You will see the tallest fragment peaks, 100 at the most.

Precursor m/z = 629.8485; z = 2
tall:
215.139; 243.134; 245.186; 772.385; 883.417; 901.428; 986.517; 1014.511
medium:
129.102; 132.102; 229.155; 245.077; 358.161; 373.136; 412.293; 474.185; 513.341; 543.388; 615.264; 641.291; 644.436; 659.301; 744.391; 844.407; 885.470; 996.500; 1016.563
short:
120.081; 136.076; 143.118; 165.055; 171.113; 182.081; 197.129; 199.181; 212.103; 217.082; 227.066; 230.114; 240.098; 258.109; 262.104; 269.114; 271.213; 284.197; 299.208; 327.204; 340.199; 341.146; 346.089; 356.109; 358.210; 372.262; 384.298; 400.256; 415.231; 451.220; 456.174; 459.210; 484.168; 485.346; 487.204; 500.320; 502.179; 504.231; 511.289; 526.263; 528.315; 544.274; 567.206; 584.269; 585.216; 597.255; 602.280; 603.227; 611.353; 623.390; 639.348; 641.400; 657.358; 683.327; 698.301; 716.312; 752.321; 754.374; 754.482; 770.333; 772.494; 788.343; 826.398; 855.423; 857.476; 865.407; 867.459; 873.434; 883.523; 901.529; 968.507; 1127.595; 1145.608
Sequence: LEDEQTKGIIL
Confidence: 0.99
Mods: none | Molecular formula: C55H95N13O20 | Mass error: +0.6 ppm | Organism: Caenorhabditis elegans
Peak labels: 132.10 y1 | 143.12 int. GI-CO | 171.11 int. GI | 212.10 int. QT-H2O | 215.14 a2 | 217.08 int. ED-CO | 227.07 int. ED-H2O | 230.11 int. QT | 240.10 int. EQ-H2O | 243.13 b2 | 245.08 int. ED | 245.19 y2 | 258.11 int. EQ | 284.20 int. GII | 299.21 int. KGI | 340.20 int. QTK-H2O | 358.16 b3 | 358.21 int. QTK | 373.14 int. DEQ | 400.26 int. TKGI | 412.29 int. KGII | 415.23 int. QTKG | 451.22 b8²⁺ | 459.21 a4 | 474.19 int. DEQT | 487.20 b4 | 502.18 int. EDEQ | 543.39 y5 | 597.26 b5-H2O | 615.26 b5 | 644.44 y6 | 698.30 b6-H2O | 716.31 b6 | 754.48 y7-H2O | 772.49 y7 | 826.40 b7-H2O | 844.41 b7 | 873.43 a8 | 883.42 b8-H2O | 883.52 y8-H2O | 901.43 b8 | 901.53 y8 | 986.52 a9 | 996.50 b9-H2O | 1014.51 b9 | 1016.56 y9 | 1127.60 b10 | 1145.61 y10

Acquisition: Organism: Caenorhabditis elegans. The sample: strain: syp-4::ha(ie29); gfp::cosa-1(meIs8); genotype: HA-tagged SYP-4, GFP-tagged COSA-1; material: meiotic nuclei from germline; time: young adult (48 hours after L1); medium: peptone-enriched nematode growth medium with E. coli OP50; treatment: bait: anti-HA antibody (SYP-4::HA); extract: anti-HA immunoprecipitation, in-gel digestion. Digestion protease: chymotrypsin.